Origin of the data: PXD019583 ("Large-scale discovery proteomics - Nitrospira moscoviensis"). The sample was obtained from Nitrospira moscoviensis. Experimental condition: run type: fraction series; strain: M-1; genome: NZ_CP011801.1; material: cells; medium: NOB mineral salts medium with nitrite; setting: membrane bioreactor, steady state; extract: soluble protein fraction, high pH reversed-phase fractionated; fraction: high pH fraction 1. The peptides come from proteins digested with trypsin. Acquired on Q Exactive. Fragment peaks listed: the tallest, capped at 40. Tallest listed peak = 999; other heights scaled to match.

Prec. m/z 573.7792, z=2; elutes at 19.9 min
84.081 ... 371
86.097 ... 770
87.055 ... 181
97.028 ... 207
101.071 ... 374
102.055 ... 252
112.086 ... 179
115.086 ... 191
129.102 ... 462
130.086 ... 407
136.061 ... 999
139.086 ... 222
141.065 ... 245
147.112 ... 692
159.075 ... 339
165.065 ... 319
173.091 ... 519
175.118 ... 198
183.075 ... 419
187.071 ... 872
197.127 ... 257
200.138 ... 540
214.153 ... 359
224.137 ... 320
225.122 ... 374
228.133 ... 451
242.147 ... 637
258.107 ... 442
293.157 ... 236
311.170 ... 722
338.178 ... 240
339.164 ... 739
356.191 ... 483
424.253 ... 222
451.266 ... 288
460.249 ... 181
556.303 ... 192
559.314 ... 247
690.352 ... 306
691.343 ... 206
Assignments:
  84.081 Imm-K-NH3
  87.055 Imm-N
  101.071 Imm-Q
  102.055 Imm-E
  129.102 y1-H2O
  130.086 y1-NH3
  147.112 y1
  159.075 a2
  187.071 b2
  200.138 y2-H2O
  258.107 b3
  460.249 y4
  559.314 y5
  690.352 y6
Proposed sequence: GEAAQMVNQAK (0.99)
Modifications: none; Elemental formula: C46H79N15O17S; Share of listed intensity explained: 36%; Backbone bonds with an ion: 6 of 10; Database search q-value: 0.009; Source protein: Protein HflK (hflK, A0A0K2GI56); Location: 251-261; Species: Nitrospira moscoviensis; Order taken from the database: G1-E2, A4-Q5, N8-A10